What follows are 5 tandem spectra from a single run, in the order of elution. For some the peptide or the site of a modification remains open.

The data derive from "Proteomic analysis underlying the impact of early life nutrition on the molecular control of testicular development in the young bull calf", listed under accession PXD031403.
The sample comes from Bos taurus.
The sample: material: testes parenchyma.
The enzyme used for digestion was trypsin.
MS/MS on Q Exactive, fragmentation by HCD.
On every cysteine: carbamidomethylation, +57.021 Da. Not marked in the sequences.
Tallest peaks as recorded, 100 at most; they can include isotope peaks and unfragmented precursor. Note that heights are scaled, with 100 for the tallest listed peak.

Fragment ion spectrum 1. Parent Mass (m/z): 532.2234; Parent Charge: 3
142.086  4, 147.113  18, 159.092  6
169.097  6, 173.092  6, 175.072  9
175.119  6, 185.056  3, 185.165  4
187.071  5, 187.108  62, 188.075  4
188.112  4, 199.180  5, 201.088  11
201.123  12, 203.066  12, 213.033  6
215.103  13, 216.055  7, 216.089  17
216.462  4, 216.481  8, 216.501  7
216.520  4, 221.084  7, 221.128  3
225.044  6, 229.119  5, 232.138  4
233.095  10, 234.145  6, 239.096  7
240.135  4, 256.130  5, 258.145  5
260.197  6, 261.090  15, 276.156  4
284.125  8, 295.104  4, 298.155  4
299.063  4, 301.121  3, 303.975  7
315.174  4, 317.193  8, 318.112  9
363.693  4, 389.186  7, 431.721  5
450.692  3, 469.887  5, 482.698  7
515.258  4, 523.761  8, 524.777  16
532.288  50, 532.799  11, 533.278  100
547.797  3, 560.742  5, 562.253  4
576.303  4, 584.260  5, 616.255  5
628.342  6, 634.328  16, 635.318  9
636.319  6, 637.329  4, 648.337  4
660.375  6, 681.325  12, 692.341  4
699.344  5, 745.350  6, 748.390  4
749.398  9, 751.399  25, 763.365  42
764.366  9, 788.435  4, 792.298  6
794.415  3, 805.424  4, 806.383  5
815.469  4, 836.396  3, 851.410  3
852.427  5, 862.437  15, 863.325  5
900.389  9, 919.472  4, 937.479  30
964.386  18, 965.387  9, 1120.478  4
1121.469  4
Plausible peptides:
1. DVMEGVTADDHM[Oxidation]MK, probability 50%
2. DVMEGVTADDHMM[Oxidation]K, probability 50%
These differ only in where the modification sits.
Labelled peaks for the leading candidate:
- a2, 187.108
- y8, 964.386
- y1, 147.113
- b2, 215.103
- y8 13C, 965.387
- y8-CH4SO, 900.389
- internal MEG, 318.112
- y8^2+, 482.698
- y6, 792.298
- y10^2+, 560.742
- internal GVT, 258.145
- y11-H2O^2+, 616.255
- internal GVT-H2O, 240.135
- y10, 1120.478
- y4, 562.253
- a2 13C, 188.112

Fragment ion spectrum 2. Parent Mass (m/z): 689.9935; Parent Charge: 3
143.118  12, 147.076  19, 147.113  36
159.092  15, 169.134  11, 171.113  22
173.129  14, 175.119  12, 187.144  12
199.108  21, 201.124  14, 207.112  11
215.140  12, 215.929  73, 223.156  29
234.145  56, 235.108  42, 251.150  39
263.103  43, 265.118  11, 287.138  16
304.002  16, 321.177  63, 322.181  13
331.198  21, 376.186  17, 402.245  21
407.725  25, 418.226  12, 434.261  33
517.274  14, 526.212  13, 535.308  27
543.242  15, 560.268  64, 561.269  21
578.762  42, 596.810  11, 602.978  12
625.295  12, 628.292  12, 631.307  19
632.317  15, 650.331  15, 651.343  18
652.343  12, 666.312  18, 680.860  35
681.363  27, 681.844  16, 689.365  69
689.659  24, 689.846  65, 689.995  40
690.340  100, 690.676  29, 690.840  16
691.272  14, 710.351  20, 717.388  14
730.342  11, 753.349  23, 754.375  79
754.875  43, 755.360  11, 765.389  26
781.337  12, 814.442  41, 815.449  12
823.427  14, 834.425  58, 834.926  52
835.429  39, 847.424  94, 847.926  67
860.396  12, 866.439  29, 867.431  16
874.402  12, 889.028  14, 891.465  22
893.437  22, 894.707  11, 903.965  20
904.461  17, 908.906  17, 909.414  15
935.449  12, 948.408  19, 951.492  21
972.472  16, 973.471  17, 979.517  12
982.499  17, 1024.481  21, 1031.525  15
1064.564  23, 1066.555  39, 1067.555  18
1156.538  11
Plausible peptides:
1. VAPADGFSDLAMQVM[Oxidation]TSPSK, probability 90%
Labelled peaks:
- y2, 234.145
- p^3+, 689.995
- y1, 147.113
- y7, 765.389
- b2, 171.113
- y8, 893.437
- y3, 331.198
- y9, 1024.481
- y6, 666.312
- b10, 973.471
- y10-CH4SO, 1031.525
- a2, 143.118
- y4, 418.226
Looks chimeric with: HLNEIDLFHCIDPNDSK (3+, m/z 689.66): b2 251.150, y5 560.268, b7 835.429, y8 948.408, b8 982.499

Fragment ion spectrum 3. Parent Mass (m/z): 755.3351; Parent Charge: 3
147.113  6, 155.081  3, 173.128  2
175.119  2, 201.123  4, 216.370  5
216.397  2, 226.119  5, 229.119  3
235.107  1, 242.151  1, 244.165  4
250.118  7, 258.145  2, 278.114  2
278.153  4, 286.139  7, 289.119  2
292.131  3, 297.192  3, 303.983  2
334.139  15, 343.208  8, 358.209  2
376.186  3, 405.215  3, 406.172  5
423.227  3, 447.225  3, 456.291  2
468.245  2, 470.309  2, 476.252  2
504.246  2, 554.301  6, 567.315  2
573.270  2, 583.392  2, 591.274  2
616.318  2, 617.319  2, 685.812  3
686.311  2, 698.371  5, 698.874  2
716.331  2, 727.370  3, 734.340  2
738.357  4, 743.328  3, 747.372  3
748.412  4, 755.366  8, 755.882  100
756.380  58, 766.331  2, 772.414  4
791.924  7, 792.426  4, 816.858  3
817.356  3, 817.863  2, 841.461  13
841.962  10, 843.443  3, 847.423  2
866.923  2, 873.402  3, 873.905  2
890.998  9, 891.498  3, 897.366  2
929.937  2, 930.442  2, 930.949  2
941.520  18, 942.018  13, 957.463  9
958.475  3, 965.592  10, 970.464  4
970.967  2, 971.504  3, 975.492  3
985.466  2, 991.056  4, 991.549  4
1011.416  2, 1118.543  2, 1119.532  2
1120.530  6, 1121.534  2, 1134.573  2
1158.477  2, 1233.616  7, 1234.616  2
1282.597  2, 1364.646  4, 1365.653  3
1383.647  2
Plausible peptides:
1. KM[Oxidation]EDLTLQMFNMEDDM[Oxidation]LK, probability 85%
Labelled peaks:
- b8-H2O, 957.463
- y1, 147.113
- b8, 975.492
- b8-H2O 13C, 958.475
- b6, 734.340
- y8, 1011.416
- y4-H2O, 504.246
- b6-H2O, 716.331
- y6, 766.331
- y7, 897.366
- y9, 1158.477
- b7, 847.423
Looks chimeric with: GPAVGIDLGTTYSCVGVFQHGK (3+, m/z 755.04): b2 155.081, b3 226.119, y5 616.318, y7 772.414, y10 1118.543

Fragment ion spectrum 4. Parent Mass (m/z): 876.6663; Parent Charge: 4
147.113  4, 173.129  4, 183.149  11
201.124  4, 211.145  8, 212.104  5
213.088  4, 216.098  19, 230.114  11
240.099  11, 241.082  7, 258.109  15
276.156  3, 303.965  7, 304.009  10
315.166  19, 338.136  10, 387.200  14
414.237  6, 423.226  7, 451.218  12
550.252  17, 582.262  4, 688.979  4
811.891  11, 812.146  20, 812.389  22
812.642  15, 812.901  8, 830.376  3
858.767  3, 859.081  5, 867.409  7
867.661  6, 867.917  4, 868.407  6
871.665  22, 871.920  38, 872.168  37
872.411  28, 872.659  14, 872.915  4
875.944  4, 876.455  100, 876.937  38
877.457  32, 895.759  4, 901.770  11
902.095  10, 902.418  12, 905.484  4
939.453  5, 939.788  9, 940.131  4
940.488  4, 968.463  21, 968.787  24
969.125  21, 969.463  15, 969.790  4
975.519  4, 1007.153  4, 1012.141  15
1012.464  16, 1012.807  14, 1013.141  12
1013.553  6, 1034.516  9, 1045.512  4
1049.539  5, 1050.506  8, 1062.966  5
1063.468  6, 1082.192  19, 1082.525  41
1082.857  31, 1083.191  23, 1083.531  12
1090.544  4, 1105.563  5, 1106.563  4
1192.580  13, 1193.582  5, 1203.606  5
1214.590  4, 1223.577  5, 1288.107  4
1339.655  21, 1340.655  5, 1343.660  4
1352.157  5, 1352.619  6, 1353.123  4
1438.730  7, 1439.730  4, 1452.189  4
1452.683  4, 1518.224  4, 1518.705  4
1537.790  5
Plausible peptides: no reliable match
Seems to contain ions of: SQVVFSAEELIYPDR (2+, m/z 876.94): b2 216.098, b3 315.166, y3 387.200, b4 414.237, y8 1034.516, b10 1090.544, y10 1192.580, y11 1339.655, y12 1438.730, y13 1537.790

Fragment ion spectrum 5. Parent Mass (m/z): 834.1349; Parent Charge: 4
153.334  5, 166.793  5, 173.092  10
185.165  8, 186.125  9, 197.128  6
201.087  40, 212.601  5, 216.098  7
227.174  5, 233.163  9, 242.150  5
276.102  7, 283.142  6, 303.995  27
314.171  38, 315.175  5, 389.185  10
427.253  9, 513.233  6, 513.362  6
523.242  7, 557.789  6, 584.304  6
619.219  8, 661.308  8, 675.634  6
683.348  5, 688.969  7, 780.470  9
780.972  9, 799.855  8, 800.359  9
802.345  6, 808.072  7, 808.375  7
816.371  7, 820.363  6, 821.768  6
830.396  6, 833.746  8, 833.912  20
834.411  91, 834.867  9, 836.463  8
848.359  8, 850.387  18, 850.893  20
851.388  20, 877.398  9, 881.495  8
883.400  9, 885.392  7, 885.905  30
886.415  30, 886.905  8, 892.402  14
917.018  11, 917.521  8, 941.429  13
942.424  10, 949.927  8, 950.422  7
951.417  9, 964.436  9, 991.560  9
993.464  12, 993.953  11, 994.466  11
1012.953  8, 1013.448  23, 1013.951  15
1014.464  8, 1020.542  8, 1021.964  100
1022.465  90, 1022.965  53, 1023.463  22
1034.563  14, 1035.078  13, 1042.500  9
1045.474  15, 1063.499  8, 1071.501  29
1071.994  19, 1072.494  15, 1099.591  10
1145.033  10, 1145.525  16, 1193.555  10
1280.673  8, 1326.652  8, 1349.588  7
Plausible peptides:
1. AEILGNWNM[Oxidation]FVGSQATNYGEDLTRHHDEL, probability 99%
Labelled peaks:
- y18^2+, 1021.964
- y18^2+ 13C, 1022.465
- y18^2+ 13C2, 1022.965
- b2, 201.087
- b3, 314.171
- y15^2+, 885.905
- y15^2+ 13C, 886.415
- y19^2+, 1071.501
- y18-NH3^2+, 1013.448
- y18^2+ 13C3, 1023.463
- y14^2+ 13C, 850.893
- y14^2+ 13C2, 851.388
- y19^2+ 13C, 1071.994
- y14^2+, 850.387
- y20^2+ 13C, 1145.525
- b9, 1045.474
- y18-NH3^2+ 13C, 1013.951
- y19^2+ 13C2, 1072.494
- y16-NH3^2+, 941.429
- y17^2+, 993.464
- y20^2+, 1145.033
- a2, 173.092
- b4, 427.253
- y13^2+ 13C, 800.359
- y15-NH3^2+, 877.398
- y16^2+, 949.927
- y11^2+, 661.308
- y18-H2O^2+, 1012.953
- y8, 1020.542
- y13^2+, 799.855
- y16^2+ 13C, 950.422
- internal SQ, 216.098
- y4, 513.233
- internal IL, 227.174
- b3 13C, 315.175